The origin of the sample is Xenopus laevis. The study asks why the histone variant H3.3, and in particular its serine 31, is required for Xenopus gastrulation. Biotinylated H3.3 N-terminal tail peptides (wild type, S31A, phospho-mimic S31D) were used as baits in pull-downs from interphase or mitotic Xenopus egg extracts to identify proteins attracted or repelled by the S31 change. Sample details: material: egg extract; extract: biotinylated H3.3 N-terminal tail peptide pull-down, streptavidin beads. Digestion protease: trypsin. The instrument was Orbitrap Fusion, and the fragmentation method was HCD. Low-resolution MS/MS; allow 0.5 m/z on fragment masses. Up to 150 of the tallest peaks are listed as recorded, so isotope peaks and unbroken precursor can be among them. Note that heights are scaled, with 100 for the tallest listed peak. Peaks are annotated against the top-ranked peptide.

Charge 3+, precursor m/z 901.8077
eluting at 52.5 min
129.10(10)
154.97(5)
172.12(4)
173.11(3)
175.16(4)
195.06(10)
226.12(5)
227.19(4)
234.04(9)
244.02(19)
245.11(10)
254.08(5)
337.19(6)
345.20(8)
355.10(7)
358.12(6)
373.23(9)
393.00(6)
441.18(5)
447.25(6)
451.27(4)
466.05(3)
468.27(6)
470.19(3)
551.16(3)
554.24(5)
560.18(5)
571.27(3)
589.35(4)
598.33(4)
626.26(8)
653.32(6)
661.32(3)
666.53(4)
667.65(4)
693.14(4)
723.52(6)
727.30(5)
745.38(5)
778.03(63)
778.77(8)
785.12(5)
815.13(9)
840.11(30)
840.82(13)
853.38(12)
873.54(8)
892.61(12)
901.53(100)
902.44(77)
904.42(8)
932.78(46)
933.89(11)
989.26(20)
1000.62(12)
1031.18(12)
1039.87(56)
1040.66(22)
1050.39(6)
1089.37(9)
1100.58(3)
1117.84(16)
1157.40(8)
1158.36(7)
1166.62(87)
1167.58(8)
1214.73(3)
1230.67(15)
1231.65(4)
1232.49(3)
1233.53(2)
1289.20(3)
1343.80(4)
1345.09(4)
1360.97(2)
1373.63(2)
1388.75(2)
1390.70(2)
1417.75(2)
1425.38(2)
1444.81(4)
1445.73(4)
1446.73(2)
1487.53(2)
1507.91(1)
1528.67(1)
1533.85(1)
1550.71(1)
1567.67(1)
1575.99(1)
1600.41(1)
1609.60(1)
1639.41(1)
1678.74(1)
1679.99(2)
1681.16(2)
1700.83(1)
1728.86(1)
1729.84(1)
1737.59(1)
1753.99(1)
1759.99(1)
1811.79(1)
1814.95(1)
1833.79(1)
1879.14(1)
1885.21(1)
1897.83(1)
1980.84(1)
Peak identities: 129.10 (b2), 226.12 (b3-H2O), 234.04 (y2), 244.02 (b3), 345.20 (a4), 355.10 (b4-H2O), 373.23 (b4), 447.25 (y4), 470.19 (b5), 560.18 (y5), 626.26 (b7), 661.32 (y6), 666.53 (y12 2+), 727.30 (b8), 778.03 (y22 3+), 815.13 (y23-H2O 3+ or y23-NH3 3+), 840.11 (y15 2+), 853.38 (b25 3+ or y24-H2O 3+), 904.42 (y16 2+), 932.78 (y17 2+), 989.26 (y18 2+), 1039.87 (y19 2+), 1089.37 (y20 2+), 1117.84 (y21 2+), 1157.40 (y22-H2O 2+), 1166.62 (y22 2+), 1230.67 (y23 2+), 1444.81 (y13), 1445.73 (y13 13C)
Top hit: AGDEPGVTLGQPHLSRQDLATLNVSK, confident
Modifications: none | Elemental formula: C115H191N35O40 | Error: +0.9 ppm | Share of listed intensity explained: 50% | Cleavages seen: 16 of 25 | Neutral mass: 2702.401 Da